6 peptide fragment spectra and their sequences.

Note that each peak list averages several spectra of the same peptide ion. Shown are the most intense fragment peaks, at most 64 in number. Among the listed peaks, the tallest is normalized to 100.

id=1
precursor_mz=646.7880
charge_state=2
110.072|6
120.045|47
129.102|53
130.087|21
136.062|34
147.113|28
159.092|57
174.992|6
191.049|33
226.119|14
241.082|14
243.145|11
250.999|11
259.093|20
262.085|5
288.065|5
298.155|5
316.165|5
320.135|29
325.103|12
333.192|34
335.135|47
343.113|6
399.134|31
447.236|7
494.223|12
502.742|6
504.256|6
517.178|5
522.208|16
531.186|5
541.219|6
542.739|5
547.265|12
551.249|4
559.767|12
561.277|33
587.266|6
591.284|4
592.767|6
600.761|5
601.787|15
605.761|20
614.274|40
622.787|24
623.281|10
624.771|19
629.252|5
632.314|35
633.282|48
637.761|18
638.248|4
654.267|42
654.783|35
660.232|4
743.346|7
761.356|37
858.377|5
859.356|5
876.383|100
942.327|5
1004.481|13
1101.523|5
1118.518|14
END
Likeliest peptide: [Carbamyl]-MNKDEAGGNWK (near certain, 99%)
Order taken from the database: none
Interpreted peaks:
y(1)-H2O 129.102
y(1)-NH3 130.087
y(1) 147.113
Imm-W 159.092
y(2)-NH3 316.165
y(2) 333.192
y(3) 447.236
y(9)-NH3^2 494.223
y(9)^2 502.742
y(4) 504.256
y(10)-NH3^2 551.249
y(10)^2 559.767
y(5) 561.277
y(6) 632.314
y(7)-H2O 743.346
y(7) 761.356
y(8)-H2O 858.377
y(8)-NH3 859.356
y(8) 876.383
y(9) 1004.481
y(10) 1118.518

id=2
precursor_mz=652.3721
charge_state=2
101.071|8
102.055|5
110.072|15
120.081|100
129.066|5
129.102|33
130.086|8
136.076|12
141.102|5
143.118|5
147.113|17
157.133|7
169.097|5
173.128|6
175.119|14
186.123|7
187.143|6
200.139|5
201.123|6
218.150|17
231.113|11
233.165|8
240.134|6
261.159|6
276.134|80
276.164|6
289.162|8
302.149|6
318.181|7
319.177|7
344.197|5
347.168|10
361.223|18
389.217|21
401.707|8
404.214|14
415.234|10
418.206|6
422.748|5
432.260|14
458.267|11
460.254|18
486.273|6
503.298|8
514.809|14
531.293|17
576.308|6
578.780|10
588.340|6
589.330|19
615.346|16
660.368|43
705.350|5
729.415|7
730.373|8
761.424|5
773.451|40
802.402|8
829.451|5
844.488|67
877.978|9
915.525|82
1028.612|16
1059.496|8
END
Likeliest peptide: AGFLAAIAK[Carbamidomethyl]GEAK (very likely, 90%); or AGFLAAIAKGE[Carbamidomethyl]AK (long shot, 5%)
The site of the modification is ambiguous.
Order taken from the database: A1-G2, G10-E11
Interpreted peaks (top candidate):
a(2) 101.071
Imm-E 102.055
Imm-F 120.081
b(2) 129.066
y(1)-H2O 129.102
y(1)-NH3 130.086
y(1) 147.113
y(2)-H2O 200.139
y(2)-NH3 201.123
y(2) 218.150
int(FL-CO) 233.165
int(FL) 261.159
b(3) 276.134
int(GFL) 318.181
a(4) 361.223
b(4) 389.217
y(4) 404.214
y(8)^2 422.748
a(5) 432.260
y(9)^2 458.267
b(5) 460.254
a(6) 503.298
y(10)^2 514.809
b(6) 531.293
y(11)^2 588.340
y(5) 589.330
y(6) 660.368
y(7) 773.451
y(8) 844.488
y(9) 915.525
y(10) 1028.612

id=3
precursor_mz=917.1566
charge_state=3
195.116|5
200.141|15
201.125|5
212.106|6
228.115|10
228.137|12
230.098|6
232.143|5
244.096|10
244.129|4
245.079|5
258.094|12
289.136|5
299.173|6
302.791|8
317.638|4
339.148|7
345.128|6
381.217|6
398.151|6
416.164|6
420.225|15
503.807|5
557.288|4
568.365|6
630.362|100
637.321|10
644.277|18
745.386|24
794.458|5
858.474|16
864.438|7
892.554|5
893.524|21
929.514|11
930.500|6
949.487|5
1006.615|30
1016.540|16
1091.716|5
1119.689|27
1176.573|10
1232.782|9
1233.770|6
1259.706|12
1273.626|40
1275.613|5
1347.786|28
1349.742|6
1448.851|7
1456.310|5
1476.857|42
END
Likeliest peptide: [Carbamidomethyl]-GIAIRPEVLLLDEPC[Carbamidomethyl]SALDPISTGR (near certain, 99%)
Order taken from the database: G1-I2, I4-R5, P6-E7, P20-I21, S22-T23, G24-R25
Interpreted peaks:
a(2) 200.141
int(IS) 201.125
b(2) 228.137
int(PC[Carbamidomethyl]-CO) 230.098
y(2) 232.143
int(DE) 245.079
int(PC[Carbamidomethyl]) 258.094
b(3) 299.173
int(PC[Carbamidomethyl]S) 345.128
int(PC[Carbamidomethyl]SA) 416.164
y(4) 420.225
b(9)^2 503.807
b(5) 568.365
y(6) 630.362
y(12)^2 637.321
int(PC[Carbamidomethyl]SALD) 644.277
y(7) 745.386
b(7) 794.458
y(8) 858.474
b(8) 893.524
y(9) 929.514
b(9) 1006.615
y(10) 1016.540
a(10) 1091.716
b(10) 1119.689
y(11) 1176.573
b(11) 1232.782
b(11)+i 1233.770
y(12) 1273.626
b(12) 1347.786
a(13) 1448.851
b(13) 1476.857

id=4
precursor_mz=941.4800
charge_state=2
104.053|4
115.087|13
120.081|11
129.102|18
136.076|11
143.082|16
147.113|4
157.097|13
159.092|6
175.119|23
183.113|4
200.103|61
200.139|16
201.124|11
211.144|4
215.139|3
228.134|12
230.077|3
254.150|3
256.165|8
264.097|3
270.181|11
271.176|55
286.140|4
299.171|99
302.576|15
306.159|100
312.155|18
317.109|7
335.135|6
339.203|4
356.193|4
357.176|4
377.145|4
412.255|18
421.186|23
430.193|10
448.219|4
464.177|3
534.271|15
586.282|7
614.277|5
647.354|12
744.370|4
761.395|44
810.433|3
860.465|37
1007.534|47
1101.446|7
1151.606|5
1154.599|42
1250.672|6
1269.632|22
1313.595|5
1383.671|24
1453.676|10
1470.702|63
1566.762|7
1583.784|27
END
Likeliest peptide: [Carbamyl]-VGVLSNDFFVNLLDMR (near certain, 99%)
Order taken from the database: none
Interpreted peaks:
Imm-M 104.053
a(1) 115.087
Imm-F 120.081
int(GV-CO) 129.102
b(1) 143.082
int(GV) 157.097
y(1) 175.119
int(LS-H2O) 183.113
b(2) 200.103
int(NL-CO) 200.139
int(LS) 201.124
int(NL) 228.134
int(ND) 230.077
int(GVL) 270.181
a(3) 271.176
b(3) 299.171
y(2) 306.159
int(SND) 317.109
int(NDF) 377.145
b(4) 412.255
y(3) 421.186
int(LSND) 430.193
int(SNDF) 464.177
y(4) 534.271
y(5) 647.354
y(6)-NH3 744.370
y(6) 761.395
y(7) 860.465
y(8) 1007.534
y(9) 1154.599
y(10) 1269.632
y(11) 1383.671
y(12)-NH3 1453.676
y(12) 1470.702
y(13)-NH3 1566.762
y(13) 1583.784

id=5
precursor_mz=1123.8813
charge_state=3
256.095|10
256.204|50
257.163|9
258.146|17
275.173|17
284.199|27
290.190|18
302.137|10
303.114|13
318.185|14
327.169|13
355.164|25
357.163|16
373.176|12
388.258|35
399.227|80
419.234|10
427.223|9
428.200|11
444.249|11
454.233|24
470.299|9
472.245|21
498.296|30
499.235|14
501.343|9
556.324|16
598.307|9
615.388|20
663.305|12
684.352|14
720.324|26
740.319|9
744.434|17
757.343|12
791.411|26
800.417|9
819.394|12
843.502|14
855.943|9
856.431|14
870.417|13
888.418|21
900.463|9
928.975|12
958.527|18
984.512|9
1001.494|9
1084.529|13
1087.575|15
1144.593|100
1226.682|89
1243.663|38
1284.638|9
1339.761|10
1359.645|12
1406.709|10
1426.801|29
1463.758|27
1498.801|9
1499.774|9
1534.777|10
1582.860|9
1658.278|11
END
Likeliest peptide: [Succinyl]-LLDVPFTM[Oxidation]ADATTLTEAGYVGEDVENIIQK (very likely, 90%)
Order taken from the database: L1-E16, G18-Y19, Q29-K30
Interpreted peaks:
y(2)-H2O 257.163
y(2)-NH3 258.146
y(2) 275.173
int(TEA) 302.137
y(3) 388.258
y(4) 501.343
y(5) 615.388
y(6) 744.434
y(7) 843.502
y(8) 958.527
y(9) 1087.575
y(10) 1144.593
y(11) 1243.663
y(13) 1463.758
y(14) 1534.777

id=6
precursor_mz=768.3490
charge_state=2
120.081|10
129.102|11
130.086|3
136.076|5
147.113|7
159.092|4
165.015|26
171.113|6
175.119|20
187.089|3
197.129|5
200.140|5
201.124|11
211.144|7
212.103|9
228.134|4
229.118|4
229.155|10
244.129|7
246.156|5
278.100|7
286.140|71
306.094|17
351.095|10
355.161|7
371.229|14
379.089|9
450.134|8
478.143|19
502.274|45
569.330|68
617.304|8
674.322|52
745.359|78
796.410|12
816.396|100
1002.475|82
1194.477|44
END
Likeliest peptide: IGDLC[Dioxidation]WAAGDQQAR (near certain, 99%)
Order taken from the database: I1-G2, L4-C5
Interpreted peaks:
Imm-W 159.092
b(2) 171.113
y(1) 175.119
int(DL-CO) 201.124
int(DL) 229.118
y(2) 246.156
b(3) 286.140
y(4) 502.274
y(5) 617.304
y(6) 674.322
y(7) 745.359
y(8) 816.396
y(9) 1002.475

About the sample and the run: The specimen is from Escherichia coli. Acquired with HCD fragmentation.